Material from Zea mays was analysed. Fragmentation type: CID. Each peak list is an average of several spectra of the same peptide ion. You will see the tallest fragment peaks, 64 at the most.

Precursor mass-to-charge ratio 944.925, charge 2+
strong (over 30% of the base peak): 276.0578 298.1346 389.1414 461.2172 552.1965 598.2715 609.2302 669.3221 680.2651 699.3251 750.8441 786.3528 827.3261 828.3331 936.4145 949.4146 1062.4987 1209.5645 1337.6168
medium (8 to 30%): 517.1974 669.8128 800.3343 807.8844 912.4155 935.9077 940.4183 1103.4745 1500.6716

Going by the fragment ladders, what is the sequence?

The neutral mass of the precursor (m/z 944.925, 2+) is 1887.835 Da.

Series: y; read from: C-terminus; start: water plus a proton (19.018):
y? 461.2172: +442.1994 = an unassigned stretch
y? 598.2715: +137.0543 = H
y? 699.3251: +101.0536 = T
y? 786.3528: +87.0277 = S
y? 949.4146: +163.0618 = Y
y? 1062.4987: +113.0841 = L/I
y? 1209.5645: +147.0658 = F
y? 1337.6168: +128.0523 = a mass that would fit Q, or A + G
y? 1500.6716: +163.0548 = Y
Step from the last y ion to MH+: 388.17 = an unassigned stretch

Here is the b series, read from the N-terminus and starting from a proton (1.007):
b? 276.0578: +275.0505 = an unassigned stretch
b? 389.1414: +113.0836 = L/I
b? 552.1965: +163.0551 = Y
b? 609.2302: +57.0337 = G
b? 680.2651: +71.0349 = A
b? 827.3261: +147.0610 = F
b? 940.4183: +113.0922 = L/I
b? 1103.4745: +163.0562 = Y

From these steps alone: [gap 275.0505]LYGAFLYSTH[gap 442.1994]. L = Leu or Ile.

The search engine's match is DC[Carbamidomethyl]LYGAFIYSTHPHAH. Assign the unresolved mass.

275.0505 = DC[Carbamidomethyl] (calculated 275.058)
442.1994 = PHAH (calculated 442.208)
Calculated mass 1887.836 Da; observed 1887.835 Da.

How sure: almost certain
Peak assignments:
276.0578: b2
389.1414: b3
461.2172: y4
552.1965: b4
598.2715: y5
609.2302: b5
669.3221: y12++
669.8128: y12++ 13C
680.2651: b6
699.3251: y6
750.8441: y13++
786.3528: y7
827.3261: b7
912.4155: a8
935.9077: prec-H2O++
936.4145: prec-NH3++
940.4183: b8
949.4146: y8
1062.4987: y9
1103.4745: b9
1209.5645: y10
1337.6168: y12
1500.6716: y13